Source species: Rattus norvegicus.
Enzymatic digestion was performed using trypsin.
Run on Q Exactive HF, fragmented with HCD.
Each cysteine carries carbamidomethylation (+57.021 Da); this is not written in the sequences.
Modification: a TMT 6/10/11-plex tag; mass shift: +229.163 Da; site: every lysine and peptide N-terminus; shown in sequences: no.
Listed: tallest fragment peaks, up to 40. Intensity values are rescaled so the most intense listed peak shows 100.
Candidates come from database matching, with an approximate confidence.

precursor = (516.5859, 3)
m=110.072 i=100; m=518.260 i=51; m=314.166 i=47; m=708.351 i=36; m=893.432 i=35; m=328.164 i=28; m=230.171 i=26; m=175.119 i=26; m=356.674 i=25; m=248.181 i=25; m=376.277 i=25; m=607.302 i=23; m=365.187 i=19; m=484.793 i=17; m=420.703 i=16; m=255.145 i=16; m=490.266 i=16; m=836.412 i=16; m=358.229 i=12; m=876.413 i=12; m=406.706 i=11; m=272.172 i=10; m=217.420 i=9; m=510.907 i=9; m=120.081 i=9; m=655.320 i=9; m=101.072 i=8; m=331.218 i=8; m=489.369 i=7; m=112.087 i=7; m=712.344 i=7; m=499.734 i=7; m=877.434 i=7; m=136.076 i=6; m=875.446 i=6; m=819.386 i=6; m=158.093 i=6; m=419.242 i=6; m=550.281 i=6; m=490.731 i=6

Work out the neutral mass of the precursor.
Mass (neutral) 1546.736 Da, computed as (m/z − 1.00728) × 3.

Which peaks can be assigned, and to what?
y1+ at 175.12, y2+ at 272.17, y3+ at 419.24, y4+ at 550.28, y5+ at 607.30, y6+ at 708.35, y7+ at 836.41, y8+ at 893.43, b2+ at 358.23, b3+ at 518.26, b4+ at 655.32, b4++ at 328.16, b5+ at 712.34, b5++ at 356.67, b6++ at 420.70, b8++ at 499.73, y1-NH3+ at 158.09, y2-NH3+ at 255.15, y7-NH3+ at 819.39, b8-H2O++ at 490.73, a3+ at 490.27, precursor-NH3+++ at 510.91, Imm-Q at 101.07, Imm-H at 110.07, Imm-R-NH3 at 112.09, Imm-F at 120.08, cleaved tag at 230.17

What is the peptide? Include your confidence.
GACHGQTGMFPR
Certainty: 99%

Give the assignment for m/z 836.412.
The ion y7+ accounts for m/z 836.412: the last 7 residues (QTGMFPR), charge 1+.

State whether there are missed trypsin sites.
Zero.